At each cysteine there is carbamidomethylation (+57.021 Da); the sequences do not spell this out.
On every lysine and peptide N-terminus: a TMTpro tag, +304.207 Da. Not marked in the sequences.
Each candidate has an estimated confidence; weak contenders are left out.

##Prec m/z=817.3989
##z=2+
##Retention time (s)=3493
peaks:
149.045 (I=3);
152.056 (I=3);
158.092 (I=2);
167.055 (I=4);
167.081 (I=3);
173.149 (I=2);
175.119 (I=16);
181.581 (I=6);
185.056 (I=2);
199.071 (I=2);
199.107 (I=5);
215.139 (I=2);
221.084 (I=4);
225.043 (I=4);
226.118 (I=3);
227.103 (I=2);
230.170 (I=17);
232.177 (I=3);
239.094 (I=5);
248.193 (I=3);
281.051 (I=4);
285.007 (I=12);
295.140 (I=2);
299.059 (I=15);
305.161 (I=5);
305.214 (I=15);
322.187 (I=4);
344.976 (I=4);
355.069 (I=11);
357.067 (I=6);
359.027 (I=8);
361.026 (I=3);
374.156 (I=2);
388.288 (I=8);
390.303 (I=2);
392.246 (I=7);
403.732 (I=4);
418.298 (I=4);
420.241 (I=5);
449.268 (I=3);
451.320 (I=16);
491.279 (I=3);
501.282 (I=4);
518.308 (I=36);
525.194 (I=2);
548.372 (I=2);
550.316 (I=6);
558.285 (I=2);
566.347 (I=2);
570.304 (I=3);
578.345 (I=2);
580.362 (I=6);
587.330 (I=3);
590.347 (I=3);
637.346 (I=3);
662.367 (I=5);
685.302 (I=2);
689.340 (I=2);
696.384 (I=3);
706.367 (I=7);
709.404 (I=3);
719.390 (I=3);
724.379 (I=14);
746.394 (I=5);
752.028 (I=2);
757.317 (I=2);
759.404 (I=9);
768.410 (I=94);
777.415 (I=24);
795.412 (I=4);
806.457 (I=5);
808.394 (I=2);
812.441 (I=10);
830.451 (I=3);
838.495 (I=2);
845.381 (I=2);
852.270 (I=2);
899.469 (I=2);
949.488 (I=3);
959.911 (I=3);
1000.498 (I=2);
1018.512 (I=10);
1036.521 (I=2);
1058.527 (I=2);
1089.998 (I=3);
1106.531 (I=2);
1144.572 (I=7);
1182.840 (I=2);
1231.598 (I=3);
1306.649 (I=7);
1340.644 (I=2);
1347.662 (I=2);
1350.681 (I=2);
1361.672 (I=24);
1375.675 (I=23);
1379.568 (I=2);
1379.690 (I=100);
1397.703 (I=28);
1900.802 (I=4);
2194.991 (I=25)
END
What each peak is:
- 175.12: y1 +R
- 322.19: y2 +F
- 518.31: y4 +PV
- 685.30: y5 +S[+79.9663]
- 392.25: b1 +S
- 449.27: b2 +G
- 550.32: b3 +T
- 637.35: b4 +S
- 724.38: b5 +S
- 949.49: b7 +PQ
- 158.09: y1-NH3
- 305.16: y2-NH3
- 501.28: y4-NH3
- 587.33: y5-H3PO4
- 812.44: y7-H3PO4
- 899.47: y8-H3PO4
- 1144.57: y11-H3PO4
- 706.37: b5-H2O
- 1018.51: b8-H3PO4
- 696.38: a5
- 768.41: precursor-H3PO4++
- 808.39: precursor-H2O++
- 305.21: tag ion
Best match: SGTSSPQS[+79.9663]PVFR (prob. 99%)
PTMs: phosphorylation on S8
Molecular formula: C61[13C]7H110N17[15N]2O25P
Precursor mass error: -0.1 ppm
Share of listed intensity explained: 34%
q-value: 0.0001
Species: Mus musculus
Measured neutral mass: 1632.783 Da
Order taken from the database: P6-Q7, P9-V10

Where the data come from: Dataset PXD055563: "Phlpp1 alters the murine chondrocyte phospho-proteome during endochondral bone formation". Sampled organism(s): Mus musculus. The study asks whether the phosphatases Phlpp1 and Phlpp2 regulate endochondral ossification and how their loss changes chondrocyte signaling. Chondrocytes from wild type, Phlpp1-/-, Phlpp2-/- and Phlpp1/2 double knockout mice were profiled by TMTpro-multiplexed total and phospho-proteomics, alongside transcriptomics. Sample conditions: material: chondrocytes; extract: phosphopeptide enriched (Fe-NTA); fraction: 05. Enzyme used for proteolysis: trypsin. MS instrument: Orbitrap Fusion Lumos.